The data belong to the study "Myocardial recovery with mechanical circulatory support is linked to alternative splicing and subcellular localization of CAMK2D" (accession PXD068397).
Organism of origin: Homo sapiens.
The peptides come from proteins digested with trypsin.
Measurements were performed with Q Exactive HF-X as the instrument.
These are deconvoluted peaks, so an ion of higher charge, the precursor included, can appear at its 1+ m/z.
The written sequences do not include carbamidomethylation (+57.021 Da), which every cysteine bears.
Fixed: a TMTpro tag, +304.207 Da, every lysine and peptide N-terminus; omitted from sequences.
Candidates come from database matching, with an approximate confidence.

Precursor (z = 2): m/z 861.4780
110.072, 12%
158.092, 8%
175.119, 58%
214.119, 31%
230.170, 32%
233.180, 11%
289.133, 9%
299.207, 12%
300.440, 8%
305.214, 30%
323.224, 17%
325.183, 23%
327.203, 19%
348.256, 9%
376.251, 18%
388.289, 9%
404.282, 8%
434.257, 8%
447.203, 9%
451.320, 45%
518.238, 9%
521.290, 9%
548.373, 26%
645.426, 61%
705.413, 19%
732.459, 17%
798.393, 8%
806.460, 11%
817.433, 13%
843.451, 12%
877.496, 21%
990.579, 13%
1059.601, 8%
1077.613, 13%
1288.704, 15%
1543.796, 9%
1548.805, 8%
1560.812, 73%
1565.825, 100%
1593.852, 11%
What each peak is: 175.119 [y1 +R] | 1288.704 [y11] | 434.257 [b1 +E] | 521.290 [b2 +S] | 798.393 [b4 +YN] | 158.092 [y1-NH3] | 305.214 [tag ion]
Likeliest peptide: ESYNVQLQLPAR [0.90]
Calculated mass: 1720.9433 Da; Precursor error: -1.1 ppm; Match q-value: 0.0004; Neutral mass: 1720.941 Da; Order taken from the database: Y3-N4, V5-A11